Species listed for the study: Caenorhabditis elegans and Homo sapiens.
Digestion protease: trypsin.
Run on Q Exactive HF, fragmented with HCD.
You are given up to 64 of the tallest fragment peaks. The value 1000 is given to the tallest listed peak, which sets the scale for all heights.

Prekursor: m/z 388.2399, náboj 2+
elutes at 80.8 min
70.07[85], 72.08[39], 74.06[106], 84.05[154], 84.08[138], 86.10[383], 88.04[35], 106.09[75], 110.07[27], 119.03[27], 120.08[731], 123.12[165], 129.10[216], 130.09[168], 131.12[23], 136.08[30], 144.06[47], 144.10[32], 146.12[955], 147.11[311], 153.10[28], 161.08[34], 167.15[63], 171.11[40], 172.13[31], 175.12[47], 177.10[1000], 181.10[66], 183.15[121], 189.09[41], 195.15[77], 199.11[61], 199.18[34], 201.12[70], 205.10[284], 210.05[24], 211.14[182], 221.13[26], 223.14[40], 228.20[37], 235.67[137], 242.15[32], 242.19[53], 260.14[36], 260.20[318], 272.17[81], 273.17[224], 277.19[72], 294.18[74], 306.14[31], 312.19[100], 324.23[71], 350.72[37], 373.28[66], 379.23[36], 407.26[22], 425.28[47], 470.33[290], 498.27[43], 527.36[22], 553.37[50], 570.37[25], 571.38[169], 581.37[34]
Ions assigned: y1 at 147.11, y2 at 260.20, y3 at 373.28, y4 at 470.33, y4^2 at 235.67, y5 at 571.38, b2 at 205.10, b3 at 306.14, y1-H2O at 129.10, y1-NH3 at 130.09, y2-H2O at 242.19, y5-H2O at 553.37, y5-H2O^2 at 277.19, y6-H2O^2 at 350.72, b5-H2O at 498.27, a2 at 177.10, prec-H2O^2 at 379.23, int. TP-CO at 171.11, int. TP-H2O at 181.10, int. PI-CO at 183.15, int. TP at 199.11, int. PI at 211.14, int. TPI-H2O at 294.18, int. TPI at 312.19, int. PIL at 324.23, int. TPIL at 425.28, imm P at 70.07, imm T at 74.06, imm K-NH3 at 84.08, imm L/I at 86.10, imm F at 120.08
Leading candidate: GFTPILK (98%)
Modified residues: none | Explained intensity: 68% | Cleavages seen: 5 of 6 | Precursor neutral mass: 774.465 Da